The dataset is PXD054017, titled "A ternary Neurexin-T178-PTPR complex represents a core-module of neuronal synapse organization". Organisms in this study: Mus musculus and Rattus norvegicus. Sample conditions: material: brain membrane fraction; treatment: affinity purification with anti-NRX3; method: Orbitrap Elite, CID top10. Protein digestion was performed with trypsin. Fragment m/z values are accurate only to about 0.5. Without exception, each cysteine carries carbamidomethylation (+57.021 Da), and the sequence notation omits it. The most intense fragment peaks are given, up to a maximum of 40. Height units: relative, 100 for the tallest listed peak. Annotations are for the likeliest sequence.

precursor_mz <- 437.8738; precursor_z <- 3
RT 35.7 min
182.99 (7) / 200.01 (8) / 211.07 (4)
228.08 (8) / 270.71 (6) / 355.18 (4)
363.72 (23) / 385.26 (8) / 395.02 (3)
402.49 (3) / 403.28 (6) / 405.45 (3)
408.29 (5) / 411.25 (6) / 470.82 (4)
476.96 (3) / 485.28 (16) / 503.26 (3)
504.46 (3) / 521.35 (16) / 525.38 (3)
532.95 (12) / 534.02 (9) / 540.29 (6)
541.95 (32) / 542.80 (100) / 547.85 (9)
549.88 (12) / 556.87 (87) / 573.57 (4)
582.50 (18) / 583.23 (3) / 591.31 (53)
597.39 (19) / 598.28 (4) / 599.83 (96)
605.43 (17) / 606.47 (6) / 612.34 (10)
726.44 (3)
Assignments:
ion	m/z
y3 +T[Formyl]VR	403.28
y4 +H	540.29
y4²⁺	270.71
y5 +W	726.44
y5²⁺	363.72
y7²⁺ +NE	485.28
y8²⁺ +D	542.80
y9²⁺ +N	599.83
b2 +LN	228.08
y3-H2O	385.26
b2-NH3	211.07
Call: LNDNEWHT[Formyl]VR 85%
PTMs: formylation on T8
Chemical formula: C56H82N18O19
Monoisotopic mass: 1310.6004 Da
Precursor error: -0.6 ppm
Matched intensity: 43%
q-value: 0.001
Neutral mass: 1310.600 Da
Stretches of unproven order: N4-E5, T8-R10